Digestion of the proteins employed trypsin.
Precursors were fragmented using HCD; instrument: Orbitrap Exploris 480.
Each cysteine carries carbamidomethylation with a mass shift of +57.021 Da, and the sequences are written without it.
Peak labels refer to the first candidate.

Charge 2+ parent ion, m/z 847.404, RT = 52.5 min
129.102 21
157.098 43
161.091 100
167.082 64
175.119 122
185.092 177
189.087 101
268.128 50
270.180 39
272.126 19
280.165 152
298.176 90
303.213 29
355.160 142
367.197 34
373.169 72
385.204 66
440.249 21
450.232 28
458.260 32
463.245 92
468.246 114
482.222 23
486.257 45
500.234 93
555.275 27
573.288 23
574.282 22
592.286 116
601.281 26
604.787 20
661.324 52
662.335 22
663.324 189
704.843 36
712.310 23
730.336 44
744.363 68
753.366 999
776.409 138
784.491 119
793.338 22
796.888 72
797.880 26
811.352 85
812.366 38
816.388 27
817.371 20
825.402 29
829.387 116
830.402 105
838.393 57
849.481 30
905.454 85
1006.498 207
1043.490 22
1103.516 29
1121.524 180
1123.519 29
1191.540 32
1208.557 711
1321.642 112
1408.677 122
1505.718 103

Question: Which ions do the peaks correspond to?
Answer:
* 175.119 = y(1) +R
* 303.213 = y(2) +K
* 463.245 = y(3) +C
* 592.286 = y(4) +E
* 663.324 = y(5) +A
* 776.409 = y(6) +L
* 905.454 = y(7) +E
* 1006.498 = y(8) +T
* 1121.524 = y(9) +D
* 1208.557 = y(10) +S
* 604.787 = y(10)^2
* 1321.642 = y(11) +I
* 661.324 = y(11)^2
* 1408.677 = y(12) +S
* 704.843 = y(12)^2
* 1505.718 = y(13) +P
* 753.366 = y(13)^2
* 796.888 = y(14)^2 +S
* 189.087 = b(2) +TS
* 373.169 = b(4) +PS
* 486.257 = b(5) +I
* 573.288 = b(6) +S
* 574.282 = y(4)-H2O
* 1103.516 = y(9)-H2O
* 1191.540 = y(10)-NH3
* 744.363 = y(13)-H2O^2
* 268.128 = b(3)-H2O
* 355.160 = b(4)-H2O
* 468.246 = b(5)-H2O
* 555.275 = b(6)-H2O
* 161.091 = a(2)
* 458.260 = a(5)
* 838.393 = precursor-H2O^2
* 157.098 = internal SP-CO
* 167.082 = internal SP-H2O
* 185.092 = internal SP
* 272.126 = internal SPS
* 280.165 = internal PSI-H2O
* 298.176 = internal PSI
* 500.234 = internal PSISD
* 601.281 = internal PSISDT

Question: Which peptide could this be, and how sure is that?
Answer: TSPSISDTELAECKR
Estimated probability: 0.99
Alternative assignments: none

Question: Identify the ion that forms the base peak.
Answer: The peak at m/z 753.366 is assigned to y(13)^2, which represents the last 13 residues (PSISDTELAECKR), charge 2+.

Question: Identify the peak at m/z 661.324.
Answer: The signal at m/z 661.324 is annotated y(11)^2: the last 11 residues (ISDTELAECKR), charge 2+.

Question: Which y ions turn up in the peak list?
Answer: y1, y2, y3, y4, y5, y6, y7, y8, y9, y10, y11, y12, y13 and y14.